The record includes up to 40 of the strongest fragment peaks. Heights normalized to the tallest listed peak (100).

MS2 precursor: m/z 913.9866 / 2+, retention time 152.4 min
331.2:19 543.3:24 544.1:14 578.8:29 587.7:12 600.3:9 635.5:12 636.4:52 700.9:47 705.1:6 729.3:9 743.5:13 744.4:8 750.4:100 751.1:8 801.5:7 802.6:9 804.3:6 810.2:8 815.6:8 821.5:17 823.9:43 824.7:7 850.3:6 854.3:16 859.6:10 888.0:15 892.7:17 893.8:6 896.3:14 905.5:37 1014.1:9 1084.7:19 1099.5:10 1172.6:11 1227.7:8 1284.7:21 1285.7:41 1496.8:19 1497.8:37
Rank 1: [+229.1629]-TPDLSPEEEQLALR
Chance of being right: 90%
Modifications: a TMT 6/10/11-plex tag on the N-terminus; Chemical formula: C76[13C]4H132N19[15N]O28; Calculated mass: 1825.9624 Da; Explained intensity: 19%; Cleavages seen: 5 of 13; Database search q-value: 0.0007; Order taken from the database: P2-D3, L4-S5, P6-E8, Q10-R14
Ions assigned:
331.2 19 b1
543.3 24 b3
544.1 14 unknown
578.8 29 unknown
587.7 12 unknown
600.3 9 y5
635.5 12 unknown
636.4 52 unknown
700.9 47 unknown
705.1 6 unknown
729.3 9 y6
743.5 13 b5
744.4 8 unknown
750.4 100 unknown
751.1 8 unknown
801.5 7 unknown
802.6 9 unknown
804.3 6 unknown
810.2 8 unknown
815.6 8 unknown
821.5 17 unknown
823.9 43 unknown
824.7 7 unknown
850.3 6 unknown
854.3 16 unknown
859.6 10 unknown
888.0 15 unknown
892.7 17 unknown
893.8 6 unknown
896.3 14 unknown
905.5 37 unknown
1014.1 9 unknown
1084.7 19 y9
1099.5 10 unknown
1172.6 11 unknown
1227.7 8 b9
1284.7 21 y11
1285.7 41 unknown
1496.8 19 y13
1497.8 37 unknown

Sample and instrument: Sample source (organism): Rattus norvegicus. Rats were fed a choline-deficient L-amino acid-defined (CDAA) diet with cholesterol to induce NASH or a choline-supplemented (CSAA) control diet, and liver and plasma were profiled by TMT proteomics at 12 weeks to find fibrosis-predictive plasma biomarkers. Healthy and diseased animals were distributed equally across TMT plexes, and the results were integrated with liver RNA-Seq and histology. Recorded for this sample: strain: Han Wistar (RjHan:WI); time: 12 weeks on diet; diet: CDAA and CSAA animals mixed in one TMT plex. Digest: trypsin. Instrument = Orbitrap Fusion Lumos; fragmentation = CID. Expect fragment mass errors of up to 0.5 m/z.